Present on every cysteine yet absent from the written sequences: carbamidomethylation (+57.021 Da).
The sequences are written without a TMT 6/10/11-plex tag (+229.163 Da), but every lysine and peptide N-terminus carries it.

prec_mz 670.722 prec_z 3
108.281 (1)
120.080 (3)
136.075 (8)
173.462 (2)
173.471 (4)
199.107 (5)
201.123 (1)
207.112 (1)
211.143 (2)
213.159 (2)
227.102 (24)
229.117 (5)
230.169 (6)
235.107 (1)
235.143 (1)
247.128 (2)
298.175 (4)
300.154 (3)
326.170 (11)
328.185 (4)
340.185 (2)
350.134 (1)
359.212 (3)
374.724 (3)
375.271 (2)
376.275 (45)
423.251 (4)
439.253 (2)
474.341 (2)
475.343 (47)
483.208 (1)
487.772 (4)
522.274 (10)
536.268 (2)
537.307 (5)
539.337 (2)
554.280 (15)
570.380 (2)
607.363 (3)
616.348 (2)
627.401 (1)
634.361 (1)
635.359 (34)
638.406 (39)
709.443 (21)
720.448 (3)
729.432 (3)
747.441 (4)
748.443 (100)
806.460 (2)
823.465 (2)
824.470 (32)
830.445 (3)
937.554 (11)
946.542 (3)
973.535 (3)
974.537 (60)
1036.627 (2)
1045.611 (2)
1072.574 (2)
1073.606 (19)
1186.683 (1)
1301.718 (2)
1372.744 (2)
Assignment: EYILPEVLDAYVK
Probability: 99%
Lower-ranked matches: -
Modifications: only the fixed ones
Monoisotopic mass: 2009.1491 Da
Species: Chaetomium thermophilum
Neutral mass: 2009.144 Da
Peak labels:
108.281 (1) = n/a
120.080 (3) = n/a
136.075 (8) = imm(Y)
173.462 (2) = n/a
173.471 (4) = n/a
199.107 (5) = int. PE-CO
201.123 (1) = int. EV-CO
207.112 (1) = int. AY-CO
211.143 (2) = int. LP
213.159 (2) = int. VL
227.102 (24) = int. PE
229.117 (5) = int. EV
230.169 (6) = cleaved tag
235.107 (1) = int. AY
235.143 (1) = n/a
247.128 (2) = n/a
298.175 (4) = n/a
300.154 (3) = int. LDA
326.170 (11) = int. PEV
328.185 (4) = int. VLD
340.185 (2) = int. LPE
350.134 (1) = int. DAY
359.212 (3) = b1
374.724 (3) = n/a
375.271 (2) = n/a
376.275 (45) = y1
423.251 (4) = n/a
439.253 (2) = int. LPEV
474.341 (2) = n/a
475.343 (47) = y2
483.208 (1) = n/a
487.772 (4) = n/a
522.274 (10) = b2
536.268 (2) = n/a
537.307 (5) = n/a
539.337 (2) = n/a
554.280 (15) = int. PEVLD
570.380 (2) = n/a
607.363 (3) = a3
616.348 (2) = n/a
627.401 (1) = n/a
634.361 (1) = n/a
635.359 (34) = b3
638.406 (39) = y3
709.443 (21) = y4
720.448 (3) = a4
729.432 (3) = n/a
747.441 (4) = n/a
748.443 (100) = b4
806.460 (2) = y5-H2O
823.465 (2) = n/a
824.470 (32) = y5
830.445 (3) = n/a
937.554 (11) = y6
946.542 (3) = a6
973.535 (3) = n/a
974.537 (60) = b6
1036.627 (2) = y7
1045.611 (2) = a7
1072.574 (2) = n/a
1073.606 (19) = b7
1186.683 (1) = b8
1301.718 (2) = b9
1372.744 (2) = b10

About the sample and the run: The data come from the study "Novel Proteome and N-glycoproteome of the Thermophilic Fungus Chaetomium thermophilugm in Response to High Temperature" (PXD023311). The origin of the sample is Thermochaetoides thermophila. Sample details: strain: CGMCC 3.17990; material: mycelium; medium: CCM medium; time: 3 days growth; temperature: 30, 50 and 55 °C mixed in one TMT set; fraction: 2. Protein cleavage by trypsin. Acquired on Q Exactive Plus with HCD.